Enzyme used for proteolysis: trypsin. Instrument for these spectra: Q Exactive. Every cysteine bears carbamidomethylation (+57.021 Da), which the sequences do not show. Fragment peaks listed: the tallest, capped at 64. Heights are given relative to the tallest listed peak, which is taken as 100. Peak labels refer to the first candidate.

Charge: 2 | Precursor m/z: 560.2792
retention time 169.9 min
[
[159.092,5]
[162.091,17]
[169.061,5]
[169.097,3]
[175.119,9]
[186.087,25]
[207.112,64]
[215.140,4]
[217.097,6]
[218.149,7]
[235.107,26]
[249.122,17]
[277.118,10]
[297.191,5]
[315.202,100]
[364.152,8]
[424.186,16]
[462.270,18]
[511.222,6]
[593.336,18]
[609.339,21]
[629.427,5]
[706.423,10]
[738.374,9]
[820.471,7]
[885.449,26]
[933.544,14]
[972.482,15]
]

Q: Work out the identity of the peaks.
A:
| m/z | ion |
|---|---|
| 169.10 | internal-PA |
| 207.11 | a2+ |
| 217.10 | b2-H2O+ |
| 218.15 | y2+ |
| 235.11 | b2+ |
| 249.12 | internal-FE-CO |
| 277.12 | internal-FE |
| 297.19 | y3-H2O+ |
| 315.20 | y3+ |
| 364.15 | internal-SFE |
| 424.19 | internal-FEF |
| 462.27 | y4+ |
| 511.22 | b4+ |
| 609.34 | y5+ |
| 738.37 | y6+ |
| 885.45 | y7+ |
| 972.48 | y8+ |

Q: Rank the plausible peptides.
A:
* FSFEFFPAK	secure
Further peaks fit a co-eluting peptide: GQLNLASLFR (2+, m/z 559.82): y1+ 175.12, b2+ 186.09, y5+ 593.34, y6+ 706.42, y7+ 820.47, y8+ 933.54